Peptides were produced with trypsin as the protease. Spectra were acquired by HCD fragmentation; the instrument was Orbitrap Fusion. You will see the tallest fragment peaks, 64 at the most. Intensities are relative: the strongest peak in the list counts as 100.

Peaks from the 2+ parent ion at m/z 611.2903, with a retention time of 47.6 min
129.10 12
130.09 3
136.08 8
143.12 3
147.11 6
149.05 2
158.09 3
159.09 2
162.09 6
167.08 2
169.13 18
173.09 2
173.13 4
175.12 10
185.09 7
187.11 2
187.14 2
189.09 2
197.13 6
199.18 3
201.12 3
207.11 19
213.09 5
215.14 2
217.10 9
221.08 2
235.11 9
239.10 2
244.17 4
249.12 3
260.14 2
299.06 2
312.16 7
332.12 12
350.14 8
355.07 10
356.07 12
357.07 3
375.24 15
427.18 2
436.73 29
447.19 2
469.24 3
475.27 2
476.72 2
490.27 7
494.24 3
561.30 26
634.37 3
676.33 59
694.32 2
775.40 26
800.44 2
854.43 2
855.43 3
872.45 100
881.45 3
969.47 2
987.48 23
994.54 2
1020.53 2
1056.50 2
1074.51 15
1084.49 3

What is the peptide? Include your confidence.
FSDPVDADSLR (99%)

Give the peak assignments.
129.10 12 none
130.09 3 none
136.08 8 none
143.12 3 none
147.11 6 none
149.05 2 none
158.09 3 y1-NH3
159.09 2 none
162.09 6 none
167.08 2 none
169.13 18 int PV-CO
173.09 2 none
173.13 4 int SL-CO
175.12 10 y1
185.09 7 int DP-CO
187.11 2 none
187.14 2 none
189.09 2 none
197.13 6 int PV
199.18 3 none
201.12 3 int SL
207.11 19 a2
213.09 5 int DP
215.14 2 none
217.10 9 b2-H2O
221.08 2 none
235.11 9 b2
239.10 2 none
244.17 4 none
249.12 3 none
260.14 2 none
299.06 2 none
312.16 7 int DPV
332.12 12 b3-H2O
350.14 8 b3
355.07 10 none
356.07 12 none
357.07 3 none
375.24 15 y3
427.18 2 int DPVD
436.73 29 y8²⁺
447.19 2 b4
469.24 3 none
475.27 2 none
476.72 2 none
490.27 7 y4
494.24 3 y9²⁺
561.30 26 y5
634.37 3 none
676.33 59 y6
694.32 2 none
775.40 26 y7
800.44 2 none
854.43 2 y8-H2O
855.43 3 y8-NH3
872.45 100 y8
881.45 3 none
969.47 2 y9-H2O
987.48 23 y9
994.54 2 none
1020.53 2 none
1056.50 2 y10-H2O
1074.51 15 y10
1084.49 3 none

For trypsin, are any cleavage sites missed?
No.

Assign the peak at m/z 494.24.
mz=494.24; ion=y9²⁺; description=the last 9 residues (DPVDADSLR), charge 2+